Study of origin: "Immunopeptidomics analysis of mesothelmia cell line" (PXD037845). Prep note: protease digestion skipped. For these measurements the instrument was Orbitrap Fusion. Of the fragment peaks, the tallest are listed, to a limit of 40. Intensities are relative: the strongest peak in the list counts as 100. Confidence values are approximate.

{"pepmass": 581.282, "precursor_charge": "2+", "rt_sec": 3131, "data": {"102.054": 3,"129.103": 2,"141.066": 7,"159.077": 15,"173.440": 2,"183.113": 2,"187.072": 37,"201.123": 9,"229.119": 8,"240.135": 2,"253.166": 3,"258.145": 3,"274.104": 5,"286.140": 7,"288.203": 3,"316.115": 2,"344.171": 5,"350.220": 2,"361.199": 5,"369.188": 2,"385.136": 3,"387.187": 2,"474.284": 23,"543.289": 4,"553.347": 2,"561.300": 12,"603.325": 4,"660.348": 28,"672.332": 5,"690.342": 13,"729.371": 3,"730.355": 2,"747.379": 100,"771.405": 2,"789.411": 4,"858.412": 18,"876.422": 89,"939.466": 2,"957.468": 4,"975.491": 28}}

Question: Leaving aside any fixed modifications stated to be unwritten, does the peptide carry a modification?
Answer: None.

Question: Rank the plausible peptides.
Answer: GEVESGELRW
Confidence in the match: high

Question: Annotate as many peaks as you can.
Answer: {"immonium E": 102.054, "a2": 159.077, "b2": 187.072, "int. EV-CO": 201.123, "int. EV": 229.119, "a3": 258.145, "int. ESG": 274.104, "b3": 286.140, "y2-NH3": 344.171, "y2": 361.199, "int. SGEL": 387.187, "y3": 474.284, "y4": 603.325, "y5": 660.348, "y6-H2O": 729.371, "y6-NH3": 730.355, "y6": 747.379, "y7-H2O": 858.412, "y7": 876.422, "b9": 957.468, "y8": 975.491}

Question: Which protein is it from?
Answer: Protein LBH (LBH, Q53QV2), residues 71 to 80.

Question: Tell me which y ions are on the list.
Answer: y2, y3, y4, y5, y6, y7 and y8.

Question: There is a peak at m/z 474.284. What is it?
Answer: The annotation at m/z 474.284 is y3, which stands for the last 3 residues (LRW), charge 1+.

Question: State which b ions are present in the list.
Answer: b2, b3 and b9.